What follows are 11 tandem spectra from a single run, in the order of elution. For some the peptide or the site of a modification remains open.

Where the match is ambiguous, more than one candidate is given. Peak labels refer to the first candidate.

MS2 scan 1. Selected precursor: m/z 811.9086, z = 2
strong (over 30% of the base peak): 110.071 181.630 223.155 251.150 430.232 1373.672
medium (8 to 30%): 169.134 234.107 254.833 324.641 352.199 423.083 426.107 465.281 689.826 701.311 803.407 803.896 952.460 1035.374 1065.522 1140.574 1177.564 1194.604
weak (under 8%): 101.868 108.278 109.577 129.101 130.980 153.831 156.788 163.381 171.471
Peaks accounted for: 234.107 = y2 +TN, 430.232 = y4 +PV, 251.150 = b2 +HI, 352.199 = b3 +T, 465.281 = b4 +L, 223.155 = a2, 803.407 = precursor-NH3^2, 110.071 = imm H
Proposed peptide: HITLENNENKPVTN
Conf.: medium

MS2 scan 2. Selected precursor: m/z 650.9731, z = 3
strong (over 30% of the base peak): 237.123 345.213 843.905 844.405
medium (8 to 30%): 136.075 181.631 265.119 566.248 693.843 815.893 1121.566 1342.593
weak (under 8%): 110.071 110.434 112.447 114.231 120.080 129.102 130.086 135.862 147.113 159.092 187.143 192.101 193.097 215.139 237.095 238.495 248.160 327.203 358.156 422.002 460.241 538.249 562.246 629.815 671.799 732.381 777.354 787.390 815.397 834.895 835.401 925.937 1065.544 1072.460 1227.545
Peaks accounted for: 147.113 = y1 +K, 248.160 = y2 +T, 345.213 = y3 +P, 460.241 = y4 +D, 732.381 = y7 +SGK, 1121.566 = y12, 629.815 = y13^2 +H, 693.843 = y15^2 +GA, 815.397 = y17^2 +GW, 843.905 = y18^2 +G, 265.119 = b2 +TY, 1072.460 = b12, 129.102 = y1-H2O, 130.086 = y1-NH3, 327.203 = y3-H2O, 834.895 = y18-H2O^2, 835.401 = y18-NH3^2, 237.123 = a2, 110.071 = imm H, 120.080 = imm F, 136.075 = imm Y, 159.092 = imm W, 844.405 = y18^2 iso1
Proposed peptide: TYGGWGAHGGGAFSGKDPTK
Conf.: high

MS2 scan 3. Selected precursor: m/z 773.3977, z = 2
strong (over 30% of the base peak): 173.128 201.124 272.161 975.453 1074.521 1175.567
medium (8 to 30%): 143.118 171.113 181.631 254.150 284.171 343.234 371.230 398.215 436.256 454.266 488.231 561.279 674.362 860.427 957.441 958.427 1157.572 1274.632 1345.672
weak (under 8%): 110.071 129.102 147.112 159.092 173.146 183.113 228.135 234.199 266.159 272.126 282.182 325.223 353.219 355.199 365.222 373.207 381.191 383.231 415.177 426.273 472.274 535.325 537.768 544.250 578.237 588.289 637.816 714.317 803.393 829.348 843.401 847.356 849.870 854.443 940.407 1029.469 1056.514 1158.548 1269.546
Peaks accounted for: 147.112 = y1 +K, 284.171 = y2 +H, 398.215 = y3 +N, 561.279 = y4 +Y, 674.362 = y5 +I, 860.427 = y7 +GE, 975.453 = y8 +N(deam), 488.231 = y8^2, 1074.521 = y9 +V, 537.768 = y9^2, 1175.567 = y10 +T, 588.289 = y10^2, 1274.632 = y11 +V, 637.816 = y11^2, 1345.672 = y12 +A, 201.124 = b2 +TV, 272.161 = b3 +A, 371.230 = b4 +V, 472.274 = b5 +T, 129.102 = y1-H2O, 266.159 = y2-H2O, 381.191 = y3-NH3, 544.250 = y4-NH3, 843.401 = y7-NH3, 957.441 = y8-H2O, 958.427 = y8-NH3, 1056.514 = y9-H2O, 1157.572 = y10-H2O, 1158.548 = y10-NH3, 183.113 = b2-H2O, 254.150 = b3-H2O, 353.219 = b4-H2O, 454.266 = b5-H2O, 173.128 = a2, 343.234 = a4, 143.118 = int. VA-CO, 171.113 = int. VA, 272.126 = int. VN(deam)G, 110.071 = imm H
Proposed peptide: TVAVTVN(deam)GEIYNHK
Conf.: high

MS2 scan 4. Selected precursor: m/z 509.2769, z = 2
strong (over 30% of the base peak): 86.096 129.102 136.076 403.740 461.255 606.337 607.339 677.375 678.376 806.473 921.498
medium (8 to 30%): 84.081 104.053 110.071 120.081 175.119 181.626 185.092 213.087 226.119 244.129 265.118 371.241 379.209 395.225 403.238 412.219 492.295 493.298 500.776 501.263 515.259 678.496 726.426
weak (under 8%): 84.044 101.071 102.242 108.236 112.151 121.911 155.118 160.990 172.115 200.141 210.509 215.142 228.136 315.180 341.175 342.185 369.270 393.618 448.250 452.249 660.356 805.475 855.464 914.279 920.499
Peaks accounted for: 175.119 = y1 +R, 379.209 = y3 +GF, 492.295 = y4 +L, 606.337 = y5 +N, 677.375 = y6 +A, 805.475 = y7 +K, 403.238 = y7^2, 920.499 = y8 +D, 213.087 = b2 +PD, 412.219 = b4 +KA, 185.092 = a2, 84.081 = imm K-NH3, 86.096 = imm L/I, 120.081 = imm F
Proposed peptide: PDKANLGFR
Conf.: high

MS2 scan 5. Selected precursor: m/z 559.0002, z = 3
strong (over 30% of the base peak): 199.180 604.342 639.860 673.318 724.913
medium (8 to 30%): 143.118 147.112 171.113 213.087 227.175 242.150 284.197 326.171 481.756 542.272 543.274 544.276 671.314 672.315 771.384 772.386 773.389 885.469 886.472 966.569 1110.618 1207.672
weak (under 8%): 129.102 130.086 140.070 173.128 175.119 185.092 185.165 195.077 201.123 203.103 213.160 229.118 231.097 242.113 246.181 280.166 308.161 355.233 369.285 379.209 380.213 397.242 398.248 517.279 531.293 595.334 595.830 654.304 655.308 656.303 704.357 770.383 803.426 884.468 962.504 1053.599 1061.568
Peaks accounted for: 147.112 = y1 +K, 246.181 = y2 +V, 966.569 = y8, 1053.599 = y9 +S, 1110.618 = y10 +G, 1207.672 = y11 +P, 604.342 = y11^2, 639.860 = y12^2 +A, 724.913 = y14^2 +GI, 227.175 = b2 +LI, 284.197 = b3 +G, 129.102 = y1-H2O, 130.086 = y1-NH3, 595.334 = y11-H2O^2, 595.830 = y11-NH3^2, 199.180 = a2, 143.118 = int. IG-CO, 171.113 = int. IG, 185.092 = int. SP, 185.165 = int. LV-CO, 213.160 = int. LV, 242.113 = int. PGS, 242.150 = int. QL, 355.233 = int. IGIA
Proposed peptide: LIGIAPGSPERPQLVK
Conf.: high

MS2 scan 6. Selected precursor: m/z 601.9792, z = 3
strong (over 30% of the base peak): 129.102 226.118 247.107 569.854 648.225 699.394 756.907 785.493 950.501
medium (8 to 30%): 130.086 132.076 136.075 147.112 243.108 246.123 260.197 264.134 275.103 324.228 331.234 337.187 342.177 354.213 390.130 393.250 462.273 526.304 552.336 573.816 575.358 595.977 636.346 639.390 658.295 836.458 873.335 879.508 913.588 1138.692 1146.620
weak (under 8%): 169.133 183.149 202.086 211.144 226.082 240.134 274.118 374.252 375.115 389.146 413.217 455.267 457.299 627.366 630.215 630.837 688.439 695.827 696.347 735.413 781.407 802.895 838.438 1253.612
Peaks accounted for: 147.112 = y1 +K, 260.197 = y2 +I, 331.234 = y3 +A, 462.273 = y4 +M, 575.358 = y5 +L, 688.439 = y6 +L, 785.493 = y7 +P, 393.250 = y7^2, 913.588 = y8 +K, 457.299 = y8^2, 1138.692 = y10 +PQ, 569.854 = y10^2, 627.366 = y11^2 +D, 699.394 = y13^2 +GS, 756.907 = y14^2 +D, 838.438 = y15^2 +Y, 129.102 = y1-H2O, 130.086 = y1-NH3, 274.118 = b2-H2O, 275.103 = b2-NH3, 389.146 = b3-H2O, 390.130 = b3-NH3, 648.225 = b6-H2O, 873.335 = b8-H2O, 264.134 = a2, 595.977 = precursor-H2O^3, 183.149 = int. PL-CO, 211.144 = int. PL, 226.118 = int. PQ, 324.228 = int. PLL, 354.213 = int. PQK, 375.115 = int. DGSD, 455.267 = int. PLLM, 526.304 = int. PLLMA, 639.390 = int. PLLMAI, 136.075 = imm Y
Proposed peptide: QYDGSDPQKPLLMAIK
Conf.: high

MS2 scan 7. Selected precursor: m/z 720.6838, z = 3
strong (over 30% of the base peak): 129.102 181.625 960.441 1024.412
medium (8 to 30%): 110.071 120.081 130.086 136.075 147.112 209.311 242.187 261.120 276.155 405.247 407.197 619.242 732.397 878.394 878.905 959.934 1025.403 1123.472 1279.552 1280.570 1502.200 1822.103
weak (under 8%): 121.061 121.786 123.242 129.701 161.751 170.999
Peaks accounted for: 147.112 = y1 +K, 276.155 = y2 +E, 407.197 = y3 +M, 1024.412 = y8, 1123.472 = y9 +V, 1279.552 = y11 +GV, 878.394 = y15^2, 959.934 = y16^2 +Y, 242.187 = b2 +LK, 405.247 = b3 +Y, 129.102 = y1-H2O, 130.086 = y1-NH3, 619.242 = y5-H2O, 110.071 = imm H, 136.075 = imm Y
Proposed peptide: LKYPIEHGVVSNWDDMEK
Conf.: fairly high

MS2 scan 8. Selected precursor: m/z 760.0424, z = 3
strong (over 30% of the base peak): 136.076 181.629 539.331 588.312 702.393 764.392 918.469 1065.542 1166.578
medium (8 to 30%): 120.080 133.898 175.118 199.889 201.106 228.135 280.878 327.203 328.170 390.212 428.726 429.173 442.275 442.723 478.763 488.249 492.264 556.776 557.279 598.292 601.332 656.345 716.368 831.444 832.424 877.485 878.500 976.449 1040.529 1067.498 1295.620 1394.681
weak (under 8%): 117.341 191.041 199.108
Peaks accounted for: 175.118 = y1 +R, 442.275 = y4 +PLG, 539.331 = y5 +P, 702.393 = y6 +Y, 831.444 = y7 +E, 918.469 = y8 +S, 1065.542 = y9 +F, 1166.578 = y10 +T, 1295.620 = y11 +E, 1394.681 = y12 +V, 429.173 = b4, 557.279 = b5 +K, 442.723 = b8^2 +PMV, 492.264 = b9^2 +V, 556.776 = b10^2 +E, 598.292 = b11-H2O^2, 199.108 = int. PT, 327.203 = int. PTK, 328.170 = int. PMV, 120.080 = imm F, 136.076 = imm Y
Proposed peptide: M(ox)T(-h2o)PTKPMVVETFSEYPPLGR
Conf.: very low
Runners-up: M(ox)TPT(-h2o)KPMVVETFSEYPPLGR (very low); MT(-h2o)PTKPM(ox)VVETFSEYPPLGR (very low)
The fragments leave the site open.

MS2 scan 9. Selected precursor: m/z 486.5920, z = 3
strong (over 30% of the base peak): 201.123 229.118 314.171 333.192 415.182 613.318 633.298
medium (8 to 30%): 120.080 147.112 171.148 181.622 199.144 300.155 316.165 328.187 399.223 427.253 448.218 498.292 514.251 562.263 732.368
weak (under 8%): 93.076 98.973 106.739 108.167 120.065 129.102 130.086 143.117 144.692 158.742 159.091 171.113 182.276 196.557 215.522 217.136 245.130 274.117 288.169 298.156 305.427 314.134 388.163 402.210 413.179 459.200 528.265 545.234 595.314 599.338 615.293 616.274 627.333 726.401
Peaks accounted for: 147.112 = y1 +K, 333.192 = y2 +W, 448.218 = y3 +N(deam), 562.263 = y4 +N, 633.298 = y5 +A, 732.368 = y6 +V, 199.144 = b2 +VV, 314.171 = b3 +D, 427.253 = b4 +L, 498.292 = b5 +A, 613.318 = b6 +D, 726.401 = b7 +I, 129.102 = y1-H2O, 130.086 = y1-NH3, 316.165 = y2-NH3, 545.234 = y4-NH3, 616.274 = y5-NH3, 595.314 = b6-H2O, 171.148 = a2, 143.117 = int. VA-CO, 171.113 = int. VA, 201.123 = int. DL-CO, 229.118 = int. DL, 300.155 = int. DLA, 328.187 = int. VDL, 399.223 = int. VDLA, 415.182 = int. DLAD, 159.091 = imm W
Proposed peptide: VVDLADIVANN(deam)WK
Conf.: high

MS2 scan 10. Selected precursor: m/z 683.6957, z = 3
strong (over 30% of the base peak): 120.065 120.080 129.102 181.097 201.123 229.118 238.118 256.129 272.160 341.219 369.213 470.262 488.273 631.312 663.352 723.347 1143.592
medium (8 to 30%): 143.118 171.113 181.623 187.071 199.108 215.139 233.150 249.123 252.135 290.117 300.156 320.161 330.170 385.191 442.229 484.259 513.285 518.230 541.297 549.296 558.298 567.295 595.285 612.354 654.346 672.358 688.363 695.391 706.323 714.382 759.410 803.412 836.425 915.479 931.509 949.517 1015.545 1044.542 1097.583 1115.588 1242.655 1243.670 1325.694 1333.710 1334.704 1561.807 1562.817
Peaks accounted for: 120.065 = y1 +T, 233.150 = y2 +L, 488.273 = y5 +PTG, 229.118 = b2 +VE, 330.170 = b3 +T, 518.230 = b5 +GM, 631.312 = b6 +I, 759.410 = b7 +K, 1143.592 = b11, 1242.655 = b12 +V, 672.358 = b13^2 +T, 1561.807 = b15 +FA, 215.139 = y2-H2O, 272.160 = y3-H2O, 470.262 = y5-H2O, 541.297 = y6-H2O, 688.363 = y7-H2O, 1325.694 = b13-H2O, 663.352 = b13-H2O^2, 201.123 = a2, 143.118 = int. GL-CO, 171.113 = int. GL, 181.097 = int. PT-H2O, 199.108 = int. PT, 238.118 = int. PTG-H2O, 249.123 = int. TF, 256.129 = int. PTG, 290.117 = int. TGM, 320.161 = int. TFA, 369.213 = int. PTGL, 385.191 = int. PGMV, 484.259 = int. PGMVV, 120.080 = imm F, 1562.817 = b15 iso1
Proposed peptide: VETGMIKPGMVVTFAPTGLT
Conf.: high

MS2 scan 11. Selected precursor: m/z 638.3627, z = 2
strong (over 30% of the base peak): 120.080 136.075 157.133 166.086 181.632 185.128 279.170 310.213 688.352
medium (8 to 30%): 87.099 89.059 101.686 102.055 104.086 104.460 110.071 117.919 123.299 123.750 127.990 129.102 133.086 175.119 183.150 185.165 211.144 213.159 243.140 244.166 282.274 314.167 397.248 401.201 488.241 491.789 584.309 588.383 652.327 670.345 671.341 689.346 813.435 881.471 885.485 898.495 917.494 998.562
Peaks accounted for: 166.086 = y1 +F, 279.170 = y2 +I, 588.383 = y5 +PIV, 185.128 = b2 +AL, 314.167 = b3 +E, 401.201 = b4 +S, 488.241 = b5 +S, 688.352 = b7 +LS, 898.495 = b9 +PI, 670.345 = b7-H2O, 157.133 = a2, 183.150 = int. PI-CO, 185.165 = int. IV-CO, 211.144 = int. PI, 213.159 = int. IV, 310.213 = int. PIV, 102.055 = imm E, 120.080 = imm F
Proposed peptide: ALESSLSPIVIF
Conf.: high

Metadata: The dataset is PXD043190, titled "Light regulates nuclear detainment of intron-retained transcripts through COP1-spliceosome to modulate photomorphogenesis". Sample from Arabidopsis thaliana. The sample: genotype: DCS3 overexpression (HA tag); treatment: immunoprecipitation bait DCS3 (HA tag). Enzyme used for proteolysis: trypsin. The mass spectrometer used was Orbitrap Fusion, with HCD as the fragmentation method.